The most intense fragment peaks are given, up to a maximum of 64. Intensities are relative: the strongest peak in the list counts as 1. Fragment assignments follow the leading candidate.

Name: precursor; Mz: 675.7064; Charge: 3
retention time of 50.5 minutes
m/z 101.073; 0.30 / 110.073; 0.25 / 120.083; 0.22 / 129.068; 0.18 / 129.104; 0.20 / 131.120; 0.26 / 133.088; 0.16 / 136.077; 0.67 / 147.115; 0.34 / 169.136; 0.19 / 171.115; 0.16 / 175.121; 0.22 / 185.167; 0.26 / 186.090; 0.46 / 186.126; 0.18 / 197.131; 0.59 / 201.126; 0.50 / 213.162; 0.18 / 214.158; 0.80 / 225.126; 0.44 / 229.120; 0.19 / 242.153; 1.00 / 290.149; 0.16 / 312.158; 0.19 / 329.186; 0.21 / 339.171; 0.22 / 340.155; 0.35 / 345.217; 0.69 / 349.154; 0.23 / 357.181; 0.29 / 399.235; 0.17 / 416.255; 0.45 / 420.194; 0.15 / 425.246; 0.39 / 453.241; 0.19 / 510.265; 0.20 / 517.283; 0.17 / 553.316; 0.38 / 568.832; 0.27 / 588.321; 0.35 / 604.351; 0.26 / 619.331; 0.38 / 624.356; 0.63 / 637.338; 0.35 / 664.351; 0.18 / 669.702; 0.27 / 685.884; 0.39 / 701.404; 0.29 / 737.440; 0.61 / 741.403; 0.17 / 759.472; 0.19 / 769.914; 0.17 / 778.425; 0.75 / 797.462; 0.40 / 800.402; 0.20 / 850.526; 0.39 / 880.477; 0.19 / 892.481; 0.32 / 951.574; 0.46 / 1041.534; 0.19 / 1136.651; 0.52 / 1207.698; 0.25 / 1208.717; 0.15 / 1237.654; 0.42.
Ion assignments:
y1 +K	147.115
y3 +PT	345.217
y4 +A	416.255
y5 +H	553.316
y6 +A	624.356
y7 +I	737.440
y8 +L	850.526
y9 +T	951.574
y11 +GQ	1136.651
y11 2+	568.832
y12 +A	1207.698
y12 2+	604.351
y13 2+ +Y	685.884
y15 2+ +GQ	778.425
y17 2+ +DI	892.481
b2 +QL	242.153
b3 +D	357.181
y1-H2O	129.104
y14-NH3 2+	741.403
y15-NH3 2+	769.914
b2-NH3	225.126
b3-H2O	339.171
b3-NH3	340.155
b4-NH3	453.241
b5-NH3	510.265
b6-H2O	637.338
b7-H2O	800.402
b17-H2O 2+	880.477
a1	101.073
a2	214.158
a3	329.186
prec-H2O 3+	669.702
internal AG	129.068
internal IG	171.115
internal GQ	186.090
internal LD-CO	201.126
internal LD	229.120
internal GQY	349.154
internal GQYA	420.194
immonium H	110.073
immonium Y	136.077
Top candidate: QLDIGQYAGQTLIAHAPTK
Confidence in the match: 0.99
Modified residues: none
Formula: C90H145N25O28
Share of listed intensity explained: 72%
Bonds covered: 14 of 18
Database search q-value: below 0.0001
Measured neutral mass: 2024.097 Da
Residues the ladder does not order: Q1-L2, G5-Q6, G9-Q10, P17-T18

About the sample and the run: Experimental condition: material: bacterial cells; medium: meat simulation medium; time: exponential growth phase. The proteins underwent trypsin digestion. MS instrument: Q Exactive HF-X | fragmentation: HCD.